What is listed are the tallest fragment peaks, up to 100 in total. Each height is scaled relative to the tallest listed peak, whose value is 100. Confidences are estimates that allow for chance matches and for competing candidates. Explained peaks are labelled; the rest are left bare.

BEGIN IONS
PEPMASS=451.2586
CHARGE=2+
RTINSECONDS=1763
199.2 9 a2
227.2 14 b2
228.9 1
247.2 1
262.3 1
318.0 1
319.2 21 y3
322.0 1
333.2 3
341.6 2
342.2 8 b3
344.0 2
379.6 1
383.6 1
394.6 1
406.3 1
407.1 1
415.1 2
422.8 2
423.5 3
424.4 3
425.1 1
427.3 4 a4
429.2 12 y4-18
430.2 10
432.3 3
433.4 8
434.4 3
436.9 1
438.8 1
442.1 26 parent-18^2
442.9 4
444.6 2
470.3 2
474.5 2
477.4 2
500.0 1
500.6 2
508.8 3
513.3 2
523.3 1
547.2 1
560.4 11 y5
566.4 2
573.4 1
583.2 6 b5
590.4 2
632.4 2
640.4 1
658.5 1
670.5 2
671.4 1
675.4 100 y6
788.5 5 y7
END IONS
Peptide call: LLDLQGSR
Probability correct: 0.99
Mods: none; Elemental formula: C38H68N12O13; Calculated mass: 900.5029 Da; Precursor mass error: -0.3 ppm; Cleavages seen: 4 of 7; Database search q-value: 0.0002; Source protein: Amine oxidase domain-containing protein (BN1708_012884, A0A0G4KUN9); Taxon: Verticillium longisporum; Precursor neutral mass: 900.503 Da

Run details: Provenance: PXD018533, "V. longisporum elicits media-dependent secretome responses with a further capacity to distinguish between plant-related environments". Sample species: Verticillium longisporum. Sample conditions: strain: Vl43; material: culture supernatant (exoproteome); medium: simulated xylem medium; time: 4 days in test medium after 4 days pre-culture. Proteolysis: trypsin. Acquired on LTQ Orbitrap Velos with CID. Expect fragment mass errors of up to 0.5 m/z.